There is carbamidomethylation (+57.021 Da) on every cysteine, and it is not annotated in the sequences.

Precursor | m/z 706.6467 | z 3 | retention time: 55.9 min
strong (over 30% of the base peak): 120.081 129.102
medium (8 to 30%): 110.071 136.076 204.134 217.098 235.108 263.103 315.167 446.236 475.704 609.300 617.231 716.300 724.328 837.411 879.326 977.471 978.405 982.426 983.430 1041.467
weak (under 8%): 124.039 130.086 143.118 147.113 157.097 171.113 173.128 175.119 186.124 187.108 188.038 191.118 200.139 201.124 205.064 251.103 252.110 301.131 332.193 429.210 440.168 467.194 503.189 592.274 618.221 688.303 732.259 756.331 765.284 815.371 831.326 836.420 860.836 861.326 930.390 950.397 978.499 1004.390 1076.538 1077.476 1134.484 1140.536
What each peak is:
y1	147.11
y2	204.13
y3	332.19
y4	446.24
y5	609.30
y6	724.33
y7	837.41
y9	1041.47
y10	1140.54
b2	263.10
b6	765.28
b7	879.33
b7^2	440.17
b8	978.41
b10	1134.48
y1-H2O	129.10
y1-NH3	130.09
y2-H2O	186.12
y2-NH3	187.11
y3-NH3	315.17
y4-NH3	429.21
y5-NH3	592.27
y9-CH4SO	977.47
y10-CH4SO	1076.54
a2	235.11
a8	950.40
VG internal	157.10
GM[+15.9949] internal	205.06
HN internal	252.11
YH internal	301.13
SDYH internal	503.19
imm(H)	110.07
imm(F)	120.08
imm(Y)	136.08
Proposed sequence: FDSDYHNVVGM[+15.9949]LDYNQGK, confident, 99%
Modified residues: oxidation on M11
Monoisotopic mass: 2116.9160 Da
Matched intensity: 72%
Backbone bonds with an ion: 13 of 17
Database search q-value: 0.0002

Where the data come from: Digestion enzyme: trypsin. Instrument used: Orbitrap Exploris 480. Fragmentation used: HCD.